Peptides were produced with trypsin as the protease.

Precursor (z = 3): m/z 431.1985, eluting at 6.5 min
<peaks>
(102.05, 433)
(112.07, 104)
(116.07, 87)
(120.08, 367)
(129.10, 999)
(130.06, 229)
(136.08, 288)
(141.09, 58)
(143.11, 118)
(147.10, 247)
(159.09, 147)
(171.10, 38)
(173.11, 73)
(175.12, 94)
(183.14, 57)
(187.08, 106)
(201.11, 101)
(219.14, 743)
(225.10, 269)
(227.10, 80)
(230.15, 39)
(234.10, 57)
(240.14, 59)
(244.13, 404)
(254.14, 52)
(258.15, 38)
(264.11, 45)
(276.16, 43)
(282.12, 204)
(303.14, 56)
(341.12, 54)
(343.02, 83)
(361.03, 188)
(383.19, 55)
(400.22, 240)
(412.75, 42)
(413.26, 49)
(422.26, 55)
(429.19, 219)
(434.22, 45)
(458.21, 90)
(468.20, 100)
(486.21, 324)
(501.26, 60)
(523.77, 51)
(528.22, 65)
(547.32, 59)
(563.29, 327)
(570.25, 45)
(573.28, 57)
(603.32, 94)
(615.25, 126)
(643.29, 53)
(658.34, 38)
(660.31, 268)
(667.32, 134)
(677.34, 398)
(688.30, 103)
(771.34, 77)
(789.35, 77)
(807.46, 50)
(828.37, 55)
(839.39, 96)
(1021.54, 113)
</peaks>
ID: HSGFGENYRPQ, probability 99%
Chemical formula: C56H78N18O18
Theoretical neutral mass: 1290.5741 Da
Error: -0.4 ppm
Explained intensity: 42%
Bonds covered: 7 of 10
Cleavage: one end was not made by the enzyme
Stretches of unproven order: H1-S2, Y8-R9, P10-Q11
Assigned peaks:
- 102.05: immonium E
- 120.08: immonium F
- 136.08: immonium Y
- 225.10: b2+
- 227.10: y2-NH3+
- 244.13: y2+
- 264.11: b3-H2O+
- 282.12: b3+
- 429.19: b4+
- 458.21: a5+
- 468.20: b5-H2O+
- 486.21: b5+
- 563.29: y4+
- 615.25: b6+
- 660.31: y5-NH3+
- 677.34: y5+
- 789.35: y6-NH3+